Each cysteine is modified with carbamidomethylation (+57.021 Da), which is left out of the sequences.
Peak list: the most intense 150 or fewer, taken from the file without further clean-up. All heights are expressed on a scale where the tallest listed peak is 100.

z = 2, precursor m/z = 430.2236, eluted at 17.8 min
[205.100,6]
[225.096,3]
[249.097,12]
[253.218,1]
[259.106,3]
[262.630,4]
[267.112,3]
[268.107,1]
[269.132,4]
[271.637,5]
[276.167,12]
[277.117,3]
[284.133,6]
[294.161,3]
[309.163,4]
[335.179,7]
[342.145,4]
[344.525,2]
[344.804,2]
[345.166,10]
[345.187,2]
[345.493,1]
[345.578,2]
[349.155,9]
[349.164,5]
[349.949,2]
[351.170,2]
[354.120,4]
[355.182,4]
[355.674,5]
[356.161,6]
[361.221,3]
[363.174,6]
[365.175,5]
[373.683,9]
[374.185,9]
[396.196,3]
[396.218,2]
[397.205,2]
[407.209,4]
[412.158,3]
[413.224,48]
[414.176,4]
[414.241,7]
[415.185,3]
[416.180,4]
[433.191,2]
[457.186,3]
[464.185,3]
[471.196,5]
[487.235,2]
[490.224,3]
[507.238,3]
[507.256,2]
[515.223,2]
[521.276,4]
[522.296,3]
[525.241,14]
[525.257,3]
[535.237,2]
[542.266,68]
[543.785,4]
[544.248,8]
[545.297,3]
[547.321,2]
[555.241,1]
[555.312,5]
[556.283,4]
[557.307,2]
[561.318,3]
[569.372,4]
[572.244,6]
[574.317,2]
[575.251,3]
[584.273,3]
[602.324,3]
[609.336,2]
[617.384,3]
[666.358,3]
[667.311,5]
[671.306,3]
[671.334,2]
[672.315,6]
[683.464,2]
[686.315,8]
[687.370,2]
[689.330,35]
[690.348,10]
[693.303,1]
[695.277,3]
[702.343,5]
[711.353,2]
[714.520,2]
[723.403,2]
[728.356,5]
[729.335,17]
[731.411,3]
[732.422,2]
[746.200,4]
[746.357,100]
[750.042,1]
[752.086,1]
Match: LGFEHTR
Estimated probability: 98%
Modified residues: none
Chemical formula: C38H58N12O11
Theoretical neutral mass: 858.4348 Da
Mass error: -2.5 ppm
Matched intensity: 57%
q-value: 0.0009
Protein match: Small heat shock protein (CCNA_03706, A0A0H3CE27)
Species: Caulobacter vibrioides
Cleavage: one end was not made by the enzyme
Order taken from the database: T6-R7
Assignments: 259.106 -> int. FE-H2O, 262.630 -> y4-H2O^2+, 271.637 -> y4^2+, 276.167 -> y2, 277.117 -> int. FE, 345.166 -> y5^2+, 365.175 -> y6-NH3^2+, 373.683 -> y6^2+, 396.196 -> y3-NH3, 413.224 -> y3, 414.176 -> int. FEH, 471.196 -> int. GFEH, 515.223 -> int. FEHT, 525.241 -> y4-NH3, 542.266 -> y4, 556.283 -> a5, 584.273 -> b5, 667.311 -> b6-H2O, 671.334 -> y5-H2O, 672.315 -> y5-NH3, 689.330 -> y5, 728.356 -> y6-H2O, 729.335 -> y6-NH3, 746.357 -> y6

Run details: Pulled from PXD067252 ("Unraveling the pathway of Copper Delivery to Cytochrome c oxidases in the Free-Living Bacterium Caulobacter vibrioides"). Sample: Caulobacter vibrioides NA1000. Experimental condition: strain: NA1000; material: whole cells. For digestion, trypsin was used. The instrument used was timsTOF Pro.